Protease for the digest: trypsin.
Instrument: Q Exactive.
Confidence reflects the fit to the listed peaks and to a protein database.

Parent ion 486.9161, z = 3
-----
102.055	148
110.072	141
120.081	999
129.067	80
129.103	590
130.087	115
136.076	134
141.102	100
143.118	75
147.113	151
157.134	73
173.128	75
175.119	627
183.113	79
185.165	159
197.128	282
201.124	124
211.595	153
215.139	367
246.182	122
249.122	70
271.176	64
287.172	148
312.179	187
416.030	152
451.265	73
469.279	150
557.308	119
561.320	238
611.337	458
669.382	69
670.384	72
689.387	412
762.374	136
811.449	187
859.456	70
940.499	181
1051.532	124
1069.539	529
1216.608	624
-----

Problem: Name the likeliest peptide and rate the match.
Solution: ELFEELRTEHR
Chance of being right: 0.99

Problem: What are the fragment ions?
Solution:
ion	m/z
a1	102.055
imm H	110.072
imm F	120.081
y1	175.119
a2	215.139
y2	312.179
y6	811.449
y7	940.499
y8-H2O	1051.532
y8	1069.539
y9	1216.608

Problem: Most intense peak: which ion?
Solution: At m/z 120.081 the ion is imm F, which denotes the immonium ion of phenylalanine.

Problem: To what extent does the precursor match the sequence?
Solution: The calculated value is m/z 486.9160, and the resulting error is +0.1 ppm.

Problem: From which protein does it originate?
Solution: Immunity protein YezG (yezG, C0H3X4), residues 74 to 84.

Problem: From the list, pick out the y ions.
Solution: y1, y2, y6, y7, y8 and y9.